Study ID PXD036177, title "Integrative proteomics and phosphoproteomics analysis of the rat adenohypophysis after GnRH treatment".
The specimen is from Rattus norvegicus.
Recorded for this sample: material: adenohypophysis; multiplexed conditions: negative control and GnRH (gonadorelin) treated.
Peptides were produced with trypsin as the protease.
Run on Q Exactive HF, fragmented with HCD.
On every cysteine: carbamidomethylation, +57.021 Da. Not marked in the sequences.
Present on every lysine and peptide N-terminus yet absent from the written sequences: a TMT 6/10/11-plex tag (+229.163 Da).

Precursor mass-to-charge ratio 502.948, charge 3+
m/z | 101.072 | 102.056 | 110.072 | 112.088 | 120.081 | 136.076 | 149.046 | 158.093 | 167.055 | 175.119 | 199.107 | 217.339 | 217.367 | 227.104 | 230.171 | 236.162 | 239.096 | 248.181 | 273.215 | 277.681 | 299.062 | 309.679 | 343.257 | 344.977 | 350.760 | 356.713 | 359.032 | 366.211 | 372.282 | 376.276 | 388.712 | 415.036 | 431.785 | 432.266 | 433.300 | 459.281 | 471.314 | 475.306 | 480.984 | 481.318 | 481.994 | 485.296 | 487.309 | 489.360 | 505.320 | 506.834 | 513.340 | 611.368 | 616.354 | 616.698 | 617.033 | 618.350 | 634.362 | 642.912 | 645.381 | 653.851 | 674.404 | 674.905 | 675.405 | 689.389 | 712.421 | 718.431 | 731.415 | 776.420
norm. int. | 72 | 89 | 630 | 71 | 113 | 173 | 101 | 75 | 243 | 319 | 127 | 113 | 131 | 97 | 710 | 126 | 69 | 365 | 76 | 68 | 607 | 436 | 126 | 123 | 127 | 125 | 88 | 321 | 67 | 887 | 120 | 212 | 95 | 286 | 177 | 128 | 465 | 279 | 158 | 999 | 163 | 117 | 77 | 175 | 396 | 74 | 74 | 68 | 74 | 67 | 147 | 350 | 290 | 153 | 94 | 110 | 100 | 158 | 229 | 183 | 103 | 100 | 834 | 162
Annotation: 376.276 is y1 +K; 505.320 is y2 +E; 634.362 is y3 +E; 731.415 is y4 +P; 366.211 is y4^2; 343.257 is b1 +L; 471.314 is b2 +Q; 618.350 is b3 +M(+15.99); 689.389 is b4 +A; 776.420 is b5 +S; 487.309 is y2-H2O; 616.354 is y3-H2O; 712.421 is b5-CH4SO; 101.072 is immonium Q; 102.056 is immonium E; 230.171 is tag ion
Peptide matches:
1. LQM(+15.99)ASPEEK, firm
Modifications: oxidation on M3; Formula: C59[13C]8H113N13[15N]2O21S; Calculated mass: 1505.8165 Da; Explained intensity: 37%; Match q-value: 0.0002; Precursor neutral mass: 1505.822 Da